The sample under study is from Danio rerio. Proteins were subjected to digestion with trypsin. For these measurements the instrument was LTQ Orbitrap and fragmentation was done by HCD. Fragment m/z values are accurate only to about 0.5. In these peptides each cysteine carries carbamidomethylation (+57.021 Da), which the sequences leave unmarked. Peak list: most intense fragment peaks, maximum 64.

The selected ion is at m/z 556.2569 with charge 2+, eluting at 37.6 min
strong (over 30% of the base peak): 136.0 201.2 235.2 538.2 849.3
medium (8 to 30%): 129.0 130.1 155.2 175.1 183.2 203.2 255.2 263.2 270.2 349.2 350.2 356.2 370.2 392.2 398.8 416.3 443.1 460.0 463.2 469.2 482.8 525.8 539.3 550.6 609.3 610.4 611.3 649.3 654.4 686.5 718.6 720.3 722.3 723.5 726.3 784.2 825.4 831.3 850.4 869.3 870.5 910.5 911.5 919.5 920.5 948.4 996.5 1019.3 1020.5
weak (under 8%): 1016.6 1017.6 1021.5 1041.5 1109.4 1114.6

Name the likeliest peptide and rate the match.
- YVEAWNSDK | 0.99

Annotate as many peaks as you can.
349.2 is y3; 720.3 is y6; 849.3 is y7; 948.4 is y8; 263.2 is b2; 392.2 is b3; 129.0 is y1-H2O; 235.2 is a2; 463.2 is y4 or b4; 649.3 is y5 or b5

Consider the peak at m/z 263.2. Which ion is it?
The peak at m/z 263.2 belongs to b2, i.e. the first 2 residues (YV), charge 1+.

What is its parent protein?
Nebulin isoform X1 (neb, A0AC58GGB3), residues 2208 to 2216.